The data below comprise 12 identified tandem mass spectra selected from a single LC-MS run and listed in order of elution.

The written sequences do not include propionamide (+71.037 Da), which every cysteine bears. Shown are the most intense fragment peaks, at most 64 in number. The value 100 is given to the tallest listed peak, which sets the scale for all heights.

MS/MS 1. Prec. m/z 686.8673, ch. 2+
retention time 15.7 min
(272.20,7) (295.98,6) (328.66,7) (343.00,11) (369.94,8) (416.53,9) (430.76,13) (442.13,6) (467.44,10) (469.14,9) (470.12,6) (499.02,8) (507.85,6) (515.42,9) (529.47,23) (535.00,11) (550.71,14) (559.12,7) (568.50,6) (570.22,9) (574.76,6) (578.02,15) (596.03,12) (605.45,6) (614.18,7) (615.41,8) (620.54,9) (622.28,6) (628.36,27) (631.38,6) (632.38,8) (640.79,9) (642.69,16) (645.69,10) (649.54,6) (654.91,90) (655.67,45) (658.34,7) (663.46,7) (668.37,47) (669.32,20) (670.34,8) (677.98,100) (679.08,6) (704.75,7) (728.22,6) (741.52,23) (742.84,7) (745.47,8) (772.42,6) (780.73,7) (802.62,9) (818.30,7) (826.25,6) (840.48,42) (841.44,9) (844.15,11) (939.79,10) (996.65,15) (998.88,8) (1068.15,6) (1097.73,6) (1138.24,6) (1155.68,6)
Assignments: precursor-H2O 2+ at 677.98; y8 at 840.48; y6 at 628.36; y7 at 741.52; y5 at 529.47; y12 2+ at 578.02; y10 at 996.65; b11 2+ at 535.00; y9 at 939.79; y8 isotope at 841.44; b6-H2O at 515.42; b8 at 745.47; b7 at 632.38; y10 2+ at 499.02; y4 at 442.13; y11 at 1097.73; b12 at 1155.68
Potential peptides:
- M[Oxidation]AGTGVVIVSHSAK, 0.99
Protein match: phosphoenolpyruvate--glycerone phosphotransferase (CPZ25_014545, A0A4P9CCB3); Protein positions: 1-14

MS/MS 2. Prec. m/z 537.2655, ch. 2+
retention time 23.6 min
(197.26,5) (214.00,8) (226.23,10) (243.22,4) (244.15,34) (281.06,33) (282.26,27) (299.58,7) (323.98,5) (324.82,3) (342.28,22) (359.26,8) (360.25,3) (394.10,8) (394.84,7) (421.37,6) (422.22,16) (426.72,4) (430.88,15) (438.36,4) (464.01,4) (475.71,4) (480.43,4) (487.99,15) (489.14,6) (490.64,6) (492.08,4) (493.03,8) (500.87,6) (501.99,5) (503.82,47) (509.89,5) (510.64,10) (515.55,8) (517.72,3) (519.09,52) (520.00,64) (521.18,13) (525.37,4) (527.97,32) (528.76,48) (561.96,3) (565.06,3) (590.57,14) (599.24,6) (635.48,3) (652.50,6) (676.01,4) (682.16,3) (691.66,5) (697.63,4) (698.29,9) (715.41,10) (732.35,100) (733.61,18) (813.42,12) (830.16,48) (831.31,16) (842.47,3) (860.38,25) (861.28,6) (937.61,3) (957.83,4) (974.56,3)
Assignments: y6 at 732.35; b7 at 830.16; y2 at 244.15; precursor-H2O 2+ at 527.97; y7 at 860.38; b3 at 342.28; b7 isotope at 831.31; b4-NH3 at 422.22; y8 2+ or y4 at 487.99; y7 2+ at 430.88; b7-NH3 at 813.42; b6 at 715.41; y2-H2O at 226.23; b6-NH3 at 698.29; y3 at 359.26; b2 at 214.00; y7 isotope at 861.28; y8 at 974.56; y7-H2O at 842.47
Potential peptides:
- VNQPFEDPK, 0.99
Protein match: PRD domain-containing protein (CPZ25_020430, A0A4P9CFL4); Protein positions: 37-45

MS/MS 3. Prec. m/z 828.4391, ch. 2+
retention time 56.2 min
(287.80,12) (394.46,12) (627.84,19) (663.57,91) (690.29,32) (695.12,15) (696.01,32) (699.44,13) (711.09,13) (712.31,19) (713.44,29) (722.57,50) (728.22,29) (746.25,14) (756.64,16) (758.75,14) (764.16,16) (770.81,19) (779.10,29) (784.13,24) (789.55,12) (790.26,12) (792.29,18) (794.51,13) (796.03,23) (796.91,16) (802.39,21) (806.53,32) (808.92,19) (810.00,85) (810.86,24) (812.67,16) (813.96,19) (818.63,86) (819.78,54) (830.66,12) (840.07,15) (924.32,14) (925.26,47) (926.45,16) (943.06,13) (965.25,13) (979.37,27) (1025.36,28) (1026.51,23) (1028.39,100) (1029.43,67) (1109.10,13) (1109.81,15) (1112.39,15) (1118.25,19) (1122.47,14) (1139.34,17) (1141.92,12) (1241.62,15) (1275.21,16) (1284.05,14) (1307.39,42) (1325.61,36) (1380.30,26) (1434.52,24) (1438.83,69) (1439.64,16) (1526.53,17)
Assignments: y9 at 1028.39; y12 2+ at 663.57; b14 at 1438.83; y9 isotope at 1029.43; y12 at 1325.61; y6 at 690.29; b14 isotope at 1439.64
Potential peptides:
- MGAAPSIPLKEEVDAK, 0.90
Protein match: Ribokinase (rbsK, A0A4P9CC17); Protein positions: 281-296

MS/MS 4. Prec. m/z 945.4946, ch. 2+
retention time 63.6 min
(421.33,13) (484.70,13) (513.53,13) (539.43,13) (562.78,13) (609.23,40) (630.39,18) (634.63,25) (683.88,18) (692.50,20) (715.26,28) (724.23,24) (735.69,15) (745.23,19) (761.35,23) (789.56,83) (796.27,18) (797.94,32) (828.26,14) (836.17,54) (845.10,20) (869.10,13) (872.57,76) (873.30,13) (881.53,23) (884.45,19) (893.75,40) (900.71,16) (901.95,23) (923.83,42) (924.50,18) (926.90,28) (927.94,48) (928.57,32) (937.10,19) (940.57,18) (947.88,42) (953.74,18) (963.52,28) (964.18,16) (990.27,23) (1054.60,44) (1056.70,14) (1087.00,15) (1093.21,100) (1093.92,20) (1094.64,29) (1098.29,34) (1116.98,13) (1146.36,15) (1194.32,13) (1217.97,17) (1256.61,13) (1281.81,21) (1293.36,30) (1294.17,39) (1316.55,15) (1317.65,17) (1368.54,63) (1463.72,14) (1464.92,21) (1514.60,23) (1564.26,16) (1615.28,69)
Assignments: b15 at 1615.28; b8 at 797.94; y5 at 634.63; y9 at 1093.92; y13 at 1463.72; b5 at 484.70
Potential peptides:
- LAEIGLSLSQEDEKTKE, 0.90
Protein match: DNA-directed RNA polymerase subunit alpha (rpoA, A0A4P9CA72); Protein positions: 303-319

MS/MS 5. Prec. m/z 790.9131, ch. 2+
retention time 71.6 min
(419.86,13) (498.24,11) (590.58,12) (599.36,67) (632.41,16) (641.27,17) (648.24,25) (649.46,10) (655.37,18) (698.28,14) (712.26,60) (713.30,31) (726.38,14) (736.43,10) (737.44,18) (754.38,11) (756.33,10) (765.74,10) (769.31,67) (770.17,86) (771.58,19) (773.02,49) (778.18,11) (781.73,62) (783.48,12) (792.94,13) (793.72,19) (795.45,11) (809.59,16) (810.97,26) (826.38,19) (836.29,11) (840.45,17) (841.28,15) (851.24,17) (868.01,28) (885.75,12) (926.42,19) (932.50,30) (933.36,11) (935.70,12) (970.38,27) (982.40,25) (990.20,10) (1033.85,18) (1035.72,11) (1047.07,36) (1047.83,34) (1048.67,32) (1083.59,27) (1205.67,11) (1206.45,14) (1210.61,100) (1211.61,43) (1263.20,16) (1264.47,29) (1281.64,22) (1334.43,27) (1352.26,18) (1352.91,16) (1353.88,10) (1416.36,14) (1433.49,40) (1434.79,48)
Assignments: y8 at 770.17; y6 at 599.36; precursor-H2O 2+ at 781.73; b15 at 1434.79; y10 at 970.38; y11 at 1083.59; b10 at 982.40; b13-NH3 at 1206.45; b5 at 498.24; b13-H2O at 1205.67
Potential peptides:
- VGIDIIEAGNPGSNPK, 0.90
- INAAYDYGGPQLAVK selected as M+1, 0.05
The fragments do not clearly separate these candidates.
Protein match: Citramalate synthase (CPZ25_006040, A0A4V1GLT5); Protein positions: 38-53

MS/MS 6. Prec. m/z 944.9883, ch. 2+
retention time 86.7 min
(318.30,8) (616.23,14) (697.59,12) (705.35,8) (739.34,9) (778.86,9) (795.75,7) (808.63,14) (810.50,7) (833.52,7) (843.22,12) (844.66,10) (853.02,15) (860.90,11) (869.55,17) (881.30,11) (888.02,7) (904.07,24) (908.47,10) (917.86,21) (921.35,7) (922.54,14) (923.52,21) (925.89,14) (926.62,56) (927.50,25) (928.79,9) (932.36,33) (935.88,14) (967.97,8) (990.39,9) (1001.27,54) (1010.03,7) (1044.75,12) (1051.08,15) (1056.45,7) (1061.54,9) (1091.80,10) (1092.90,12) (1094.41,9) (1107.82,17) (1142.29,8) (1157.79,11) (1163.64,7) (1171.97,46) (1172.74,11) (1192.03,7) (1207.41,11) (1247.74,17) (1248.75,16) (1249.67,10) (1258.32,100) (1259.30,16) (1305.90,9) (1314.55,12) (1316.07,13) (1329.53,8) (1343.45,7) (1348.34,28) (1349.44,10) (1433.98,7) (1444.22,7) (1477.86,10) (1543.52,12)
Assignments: y8 at 932.36; y12 at 1348.34; y11 at 1247.74; y11 isotope at 1248.75; y15 2+ at 853.02; precursor-H2O 2+ at 935.88; b14 at 1543.52; y12 isotope at 1349.44; y9 at 1061.54; y13 2+ at 739.34; y6 at 705.35; y14 2+ at 795.75; b8-H2O at 810.50; b10 at 1056.45; y7 at 833.52
Potential peptides:
- ALNLETGEEVKEMVQAK, 0.99
Protein match: Phosphoenolpyruvate-protein phosphotransferase (ptsP, A0A4P9CE02); Protein positions: 552-568

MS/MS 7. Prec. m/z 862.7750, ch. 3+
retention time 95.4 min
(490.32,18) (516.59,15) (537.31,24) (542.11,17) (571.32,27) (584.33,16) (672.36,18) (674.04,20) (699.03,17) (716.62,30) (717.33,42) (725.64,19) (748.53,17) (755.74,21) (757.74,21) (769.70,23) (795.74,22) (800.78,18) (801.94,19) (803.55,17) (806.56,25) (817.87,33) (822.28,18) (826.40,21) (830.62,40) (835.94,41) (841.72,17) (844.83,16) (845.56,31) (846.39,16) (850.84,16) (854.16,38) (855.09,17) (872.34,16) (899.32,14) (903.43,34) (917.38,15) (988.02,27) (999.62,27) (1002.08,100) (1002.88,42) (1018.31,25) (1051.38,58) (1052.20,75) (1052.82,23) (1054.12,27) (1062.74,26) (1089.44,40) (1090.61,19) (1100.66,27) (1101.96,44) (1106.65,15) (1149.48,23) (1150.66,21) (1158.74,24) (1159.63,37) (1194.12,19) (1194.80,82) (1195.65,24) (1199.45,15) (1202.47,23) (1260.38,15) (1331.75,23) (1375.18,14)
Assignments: y19 2+ at 1002.08; y20 2+ at 1051.38; y10 at 1089.44; y8 at 903.43; y5-NH3 at 571.32; y9 at 1018.31; y22 2+ at 1158.74; y11 at 1202.47; y23 2+ at 1194.12; y10 isotope at 1090.61; y15 2+ at 800.78; y16 2+ at 850.84; b6 at 584.33; b12 at 1199.45
Potential peptides:
- AKADVVGDMVNVQGLADAEDEAKLK, 0.99
Protein match: FprA family A-type flavoprotein (CPZ25_007960, A0A4P9C991); Protein positions: 360-384

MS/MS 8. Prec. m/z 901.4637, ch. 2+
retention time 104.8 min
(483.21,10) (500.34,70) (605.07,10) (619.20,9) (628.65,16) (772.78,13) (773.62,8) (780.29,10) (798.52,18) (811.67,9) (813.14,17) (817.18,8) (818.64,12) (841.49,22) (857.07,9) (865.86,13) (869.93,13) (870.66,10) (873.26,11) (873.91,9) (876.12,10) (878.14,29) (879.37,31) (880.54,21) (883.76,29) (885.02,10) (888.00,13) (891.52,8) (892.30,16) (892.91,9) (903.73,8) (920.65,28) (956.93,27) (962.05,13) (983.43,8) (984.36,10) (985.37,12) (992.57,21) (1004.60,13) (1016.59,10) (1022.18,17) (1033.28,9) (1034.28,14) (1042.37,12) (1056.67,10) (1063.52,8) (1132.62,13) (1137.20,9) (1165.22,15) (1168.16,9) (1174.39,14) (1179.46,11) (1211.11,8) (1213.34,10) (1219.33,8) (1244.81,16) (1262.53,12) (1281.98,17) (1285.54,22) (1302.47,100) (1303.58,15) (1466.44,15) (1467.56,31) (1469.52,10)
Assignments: b13 at 1302.47; y4 at 500.34; y7 at 798.52; b13 isotope at 1303.58; b10 at 1004.60; y11 at 1262.53; b8 at 818.64; y9 at 984.36
Potential peptides:
- IGVAQAFMGEGLQPEVR, 0.90
Protein match: Glutamyl-tRNA(Gln) amidotransferase subunit A (gatA, A0A4P9CEA7); Protein positions: 261-277

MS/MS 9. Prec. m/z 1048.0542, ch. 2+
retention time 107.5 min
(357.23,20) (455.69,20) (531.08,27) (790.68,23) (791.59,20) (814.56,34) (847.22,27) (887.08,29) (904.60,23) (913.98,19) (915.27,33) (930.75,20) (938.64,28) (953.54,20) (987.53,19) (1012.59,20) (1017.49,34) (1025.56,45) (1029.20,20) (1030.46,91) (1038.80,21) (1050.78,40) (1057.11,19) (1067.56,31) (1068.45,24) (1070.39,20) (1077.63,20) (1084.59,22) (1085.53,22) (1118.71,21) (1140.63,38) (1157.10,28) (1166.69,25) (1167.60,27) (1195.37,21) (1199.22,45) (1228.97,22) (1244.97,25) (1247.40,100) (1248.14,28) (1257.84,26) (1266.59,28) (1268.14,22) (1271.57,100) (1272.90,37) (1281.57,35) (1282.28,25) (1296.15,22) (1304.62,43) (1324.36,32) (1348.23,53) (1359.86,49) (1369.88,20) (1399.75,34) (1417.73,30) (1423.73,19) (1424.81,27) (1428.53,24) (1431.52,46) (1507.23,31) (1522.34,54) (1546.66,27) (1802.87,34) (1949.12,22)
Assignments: y10-NH3 at 1025.56; y12 at 1304.62; b11 at 1281.57; y8 at 814.56; b17-H2O at 1802.87; y13 at 1417.73; b5-H2O at 531.08; y14 at 1546.66; precursor-H2O 2+ at 1038.80; y3-NH3 at 357.23; b13 at 1423.73
Potential peptides:
- SFDKAELFDLDAAVAQVKK, 0.99
Protein match: Large ribosomal subunit protein uL1 (rplA, A0A4P9CC81); Protein positions: 13-31

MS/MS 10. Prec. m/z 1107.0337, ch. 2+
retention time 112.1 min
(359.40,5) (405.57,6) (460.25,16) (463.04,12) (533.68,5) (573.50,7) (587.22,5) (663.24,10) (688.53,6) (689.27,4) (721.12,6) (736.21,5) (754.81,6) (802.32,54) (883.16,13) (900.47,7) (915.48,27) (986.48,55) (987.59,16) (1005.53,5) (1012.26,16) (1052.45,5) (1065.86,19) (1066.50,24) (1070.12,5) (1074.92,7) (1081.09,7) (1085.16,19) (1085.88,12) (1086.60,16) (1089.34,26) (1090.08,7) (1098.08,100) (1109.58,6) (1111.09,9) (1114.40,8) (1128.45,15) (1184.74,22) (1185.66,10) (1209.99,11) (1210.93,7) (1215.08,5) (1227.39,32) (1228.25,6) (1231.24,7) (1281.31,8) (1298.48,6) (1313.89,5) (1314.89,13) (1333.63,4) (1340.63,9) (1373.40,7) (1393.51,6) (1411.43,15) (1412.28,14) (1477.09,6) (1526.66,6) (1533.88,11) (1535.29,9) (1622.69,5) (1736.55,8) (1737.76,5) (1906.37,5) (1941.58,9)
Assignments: precursor-H2O 2+ at 1098.08; y9 at 986.48; y7 at 802.32; b11 at 1227.39; y8 at 915.48; y11 at 1184.74; b9-NH3 at 1012.26; y4 at 460.25; y9 isotope at 987.59; b10 at 1128.45; b13 at 1411.43; b13 isotope at 1412.28; b8-NH3 at 883.16; y10 at 1085.88; b4-NH3 at 463.04; y14 at 1533.88; b6-NH3 at 663.24; y11 isotope at 1185.66; b8 at 900.47; y5 at 573.50; b12 at 1298.48; b13-H2O at 1393.51; y6 at 688.53; b11 isotope at 1228.25; y3 at 359.40; b15-H2O at 1622.69; y12 at 1313.89
Potential peptides:
- QM[Oxidation]FGAEGYEVVAINDLTSPR, 0.99
Protein match: Glyceraldehyde-3-phosphate dehydrogenase (gap, A0A4P9CD46); Protein positions: 20-39

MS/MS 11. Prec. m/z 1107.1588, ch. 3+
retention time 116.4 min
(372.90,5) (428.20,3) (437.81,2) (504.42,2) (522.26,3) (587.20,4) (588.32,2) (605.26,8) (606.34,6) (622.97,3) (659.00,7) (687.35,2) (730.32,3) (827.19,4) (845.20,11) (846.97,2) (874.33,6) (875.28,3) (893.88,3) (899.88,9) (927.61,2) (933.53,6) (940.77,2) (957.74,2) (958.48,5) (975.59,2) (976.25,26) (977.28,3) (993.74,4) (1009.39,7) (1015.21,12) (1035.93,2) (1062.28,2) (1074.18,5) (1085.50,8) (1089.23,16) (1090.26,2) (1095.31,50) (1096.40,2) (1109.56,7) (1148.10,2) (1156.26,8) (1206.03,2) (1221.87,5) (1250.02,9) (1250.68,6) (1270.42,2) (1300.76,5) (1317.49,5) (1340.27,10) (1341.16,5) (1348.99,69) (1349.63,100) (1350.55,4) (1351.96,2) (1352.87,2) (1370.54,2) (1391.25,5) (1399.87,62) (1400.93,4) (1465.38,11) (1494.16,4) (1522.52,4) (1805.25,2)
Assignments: y27 2+ at 1348.99; y28 2+ at 1399.87; y31 3+ at 1015.21; y29 2+ at 1465.38; y27-H2O 2+ at 1340.27; y27 3+ at 899.88; y25 2+ at 1250.02; y23 2+ at 1156.26; b6-H2O at 605.26; y10-H2O at 1085.50; y13 2+ at 659.00; b10 at 1009.39; y8 at 874.33; y28 3+ at 933.53; y24 2+ at 1221.87; y9-NH3 at 958.48; y31 2+ at 1522.52; y8 isotope at 875.28; b5 at 522.26; y17 2+ at 846.97; y14 2+ at 687.35
Potential peptides:
- EFGGMTPTGMTFGELASMTGGGVQTPGFM[Oxidation]GHGR, 0.90
Protein match: CO-methylating acetyl-CoA synthase (cdhC, A0A4P9CC37); Protein positions: 603-635

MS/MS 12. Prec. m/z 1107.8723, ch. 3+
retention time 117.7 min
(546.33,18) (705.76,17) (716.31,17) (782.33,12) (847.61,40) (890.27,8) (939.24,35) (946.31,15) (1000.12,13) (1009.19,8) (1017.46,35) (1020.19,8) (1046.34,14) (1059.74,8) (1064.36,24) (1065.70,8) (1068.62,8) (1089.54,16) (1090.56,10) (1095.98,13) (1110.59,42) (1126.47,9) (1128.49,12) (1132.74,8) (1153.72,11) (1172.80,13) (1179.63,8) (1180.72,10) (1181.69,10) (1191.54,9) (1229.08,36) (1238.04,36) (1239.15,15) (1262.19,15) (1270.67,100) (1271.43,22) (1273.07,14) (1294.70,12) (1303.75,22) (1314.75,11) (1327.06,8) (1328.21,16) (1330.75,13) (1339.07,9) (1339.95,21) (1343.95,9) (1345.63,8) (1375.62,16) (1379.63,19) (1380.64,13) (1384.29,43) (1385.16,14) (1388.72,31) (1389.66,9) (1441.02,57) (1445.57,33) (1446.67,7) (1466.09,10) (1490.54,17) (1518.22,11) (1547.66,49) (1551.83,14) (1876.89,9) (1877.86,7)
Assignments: y23 2+ at 1270.67; y26 2+ at 1441.02; y28 2+ at 1547.66; y25 2+ at 1384.29; y7 or y23 3+ at 847.61; b23-H2O 2+ at 1229.08; b23 2+ at 1238.04; y9 at 1017.46; y16 2+ at 939.24; b14 at 1445.57; b26 2+ at 1388.72; y29 3+ at 1064.36; b24 2+ at 1303.75; b26-H2O 2+ at 1379.63; y4 at 546.33; y6 at 716.31; y27 2+ at 1490.54; y8 at 946.31; b19-H2O 2+ at 1000.12; b24-H2O 2+ at 1294.70; b7 at 782.33; y21 2+ at 1153.72; y16 at 1876.89; b25 2+ at 1339.07; y10 at 1191.54; b22-H2O 2+ at 1179.63; y15 2+ at 890.27; y24 2+ at 1327.06; y19 2+ at 1068.62; b19 2+ at 1009.19; b14 isotope at 1446.67; y16 isotope at 1877.86
Potential peptides:
- MPNVINIPHLGASTPESEENCAVMAVEELR, 0.99
Protein match: D-3-phosphoglycerate dehydrogenase (CPZ25_016590, A0A4P9CDB3); Protein positions: 264-293

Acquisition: Species: Eubacterium maltosivorans. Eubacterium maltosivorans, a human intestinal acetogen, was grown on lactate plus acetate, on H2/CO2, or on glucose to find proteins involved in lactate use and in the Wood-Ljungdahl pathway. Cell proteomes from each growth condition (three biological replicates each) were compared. Recorded for this sample: material: cells; time: late exponential phase. The peptides come from proteins digested with trypsin. The mass spectrometer used was LTQ Orbitrap, with CID as the fragmentation method. Fragment masses are of low resolution, good to about 0.5 m/z.